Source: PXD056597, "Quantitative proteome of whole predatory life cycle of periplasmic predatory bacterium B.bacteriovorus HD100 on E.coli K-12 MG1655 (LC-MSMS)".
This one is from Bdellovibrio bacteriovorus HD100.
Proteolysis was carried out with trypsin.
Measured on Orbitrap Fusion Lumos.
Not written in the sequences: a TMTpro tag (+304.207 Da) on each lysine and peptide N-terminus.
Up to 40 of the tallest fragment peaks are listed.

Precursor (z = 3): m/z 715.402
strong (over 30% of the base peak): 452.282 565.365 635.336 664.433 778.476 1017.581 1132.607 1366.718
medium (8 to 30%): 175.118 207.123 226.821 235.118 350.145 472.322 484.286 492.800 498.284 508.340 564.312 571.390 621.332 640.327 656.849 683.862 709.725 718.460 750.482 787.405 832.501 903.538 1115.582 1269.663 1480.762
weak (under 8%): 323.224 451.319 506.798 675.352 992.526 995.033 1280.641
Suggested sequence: FLVNPHDNANFVALLR [0.99]
PTMs: only the fixed ones
Chemical formula: C93[13C]7H155N25[15N]2O25
Intensity explained: 87%
Bonds covered: 13 of 15
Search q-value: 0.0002
Source protein: DNA 3'-5' helicase (Bd3139, Q6MIL6)
Species: Bdellovibrio bacteriovorus
Neutral mass: 2143.184 Da
Assignments: 175.118: y1, 207.123: int PH-CO, 235.118: int PH, 350.145: int PHD, 452.282: b1, 472.322: y4, 498.284: b6-NH3++, 506.798: b6++, 564.312: b7++, 565.365: b2, 571.390: y5, 621.332: b8++, 635.336: y11++, 656.849: b9++, 664.433: b3, 675.352: y12-NH3++, 683.862: y12++, 709.725: precursor-NH3+++, 718.460: y6, 750.482: a4, 778.476: b4, 787.405: b11++, 832.501: y7, 903.538: y8, 1017.581: y9, 1115.582: y10-NH3, 1132.607: y10, 1269.663: y11, 1366.718: y12, 1480.762: y13